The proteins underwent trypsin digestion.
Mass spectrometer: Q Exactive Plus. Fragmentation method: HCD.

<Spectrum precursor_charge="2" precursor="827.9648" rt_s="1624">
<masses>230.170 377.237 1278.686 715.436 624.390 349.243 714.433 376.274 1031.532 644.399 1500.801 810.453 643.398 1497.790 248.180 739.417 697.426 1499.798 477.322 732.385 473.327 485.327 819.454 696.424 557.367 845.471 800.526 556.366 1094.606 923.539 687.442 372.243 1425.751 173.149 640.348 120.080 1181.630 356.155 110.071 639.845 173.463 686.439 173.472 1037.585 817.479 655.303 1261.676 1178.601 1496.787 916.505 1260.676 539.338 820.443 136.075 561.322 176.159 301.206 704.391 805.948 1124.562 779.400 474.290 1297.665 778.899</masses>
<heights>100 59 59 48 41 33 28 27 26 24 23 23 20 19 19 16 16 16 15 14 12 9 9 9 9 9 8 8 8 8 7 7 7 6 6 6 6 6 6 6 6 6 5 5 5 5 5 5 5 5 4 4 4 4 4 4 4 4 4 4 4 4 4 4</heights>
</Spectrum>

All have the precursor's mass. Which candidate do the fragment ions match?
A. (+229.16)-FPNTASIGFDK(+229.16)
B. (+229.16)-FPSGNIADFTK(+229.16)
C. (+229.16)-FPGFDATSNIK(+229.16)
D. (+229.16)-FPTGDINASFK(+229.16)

(+229.16)-FPSGNIADFTK(+229.16), choice B. For the b and y ions, the match counts are 6 for A, 19 for B, 6 for C and 6 for D.

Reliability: 99%
Assigned peaks: 376.274 (y1), 477.322 (y2), 624.390 (y3), 739.417 (y4), 810.453 (y5), 923.539 (y6), 1037.585 (y7), 1094.606 (y8), 1181.630 (y9), 1278.686 (y10), 639.845 (y10^2), 377.237 (b1), 474.290 (b2), 561.322 (b3), 732.385 (b5), 845.471 (b6), 916.505 (b7), 1031.532 (b8), 1178.601 (b9), 1260.676 (y10-H2O), 349.243 (a1), 704.391 (a5), 817.479 (a6), 819.454 (p-NH3^2), 356.155 (internal-PSGN), 120.080 (imm(F)), 230.170 (cleaved tag), 640.348 (y10^2 13C), 1261.676 (y10-H2O 13C)